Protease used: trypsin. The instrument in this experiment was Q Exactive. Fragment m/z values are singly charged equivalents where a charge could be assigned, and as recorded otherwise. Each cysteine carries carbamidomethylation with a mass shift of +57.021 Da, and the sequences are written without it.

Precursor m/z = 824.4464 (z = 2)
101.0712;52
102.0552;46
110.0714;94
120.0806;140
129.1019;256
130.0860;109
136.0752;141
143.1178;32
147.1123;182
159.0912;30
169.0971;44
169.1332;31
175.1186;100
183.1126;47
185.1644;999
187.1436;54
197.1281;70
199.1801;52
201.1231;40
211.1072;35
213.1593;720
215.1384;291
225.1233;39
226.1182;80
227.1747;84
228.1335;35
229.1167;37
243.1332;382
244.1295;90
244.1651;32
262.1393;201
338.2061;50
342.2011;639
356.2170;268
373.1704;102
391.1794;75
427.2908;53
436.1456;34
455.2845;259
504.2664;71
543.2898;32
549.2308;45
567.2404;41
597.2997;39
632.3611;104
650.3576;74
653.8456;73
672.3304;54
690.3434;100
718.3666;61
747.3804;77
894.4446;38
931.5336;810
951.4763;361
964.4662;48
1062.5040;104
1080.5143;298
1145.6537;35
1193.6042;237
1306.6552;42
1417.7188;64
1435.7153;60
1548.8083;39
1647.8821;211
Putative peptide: VIELLEGFDKIEDK
Assignment confidence: confident
Formula: C75H122N16O25
Matched intensity: 75%
Source protein: Acyl carrier protein (DASC09_052900, A0AAV5QTN9)
Position in protein: 61-74
Precursor neutral mass: 1646.878 Da
Residues whose order the peaks leave open: none
Identified fragments: imm. E at 102.0552, imm. F at 120.0806, y1-H2O+ at 129.1019, y1-NH3+ at 130.0860, y1+ at 147.1123, a2+ at 185.1644, internal-LL-CO at 199.1801, b2+ at 213.1593, internal-IE-CO at 215.1384, internal-IE-H2O at 225.1233, internal-LL at 227.1747, internal-IE at 243.1332, y2-H2O+ at 244.1295, y2+ at 262.1393, internal-IEL-H2O at 338.2061, b3+ at 342.2011, internal-IEL at 356.2170, y3-H2O+ at 373.1704, y3+ at 391.1794, a4+ at 427.2908, b4+ at 455.2845, y4+ at 504.2664, y10++ at 597.2997, y5+ at 632.3611, y11++ at 653.8456, y12++ at 718.3666, y6+ at 747.3804, y7+ at 894.4446, y8+ at 951.4763, y9-H2O+ at 1062.5040, y9+ at 1080.5143, y10+ at 1193.6042, y12-H2O+ at 1417.7188, y12+ at 1435.7153, y13+ at 1548.8083, precursor+ at 1647.8821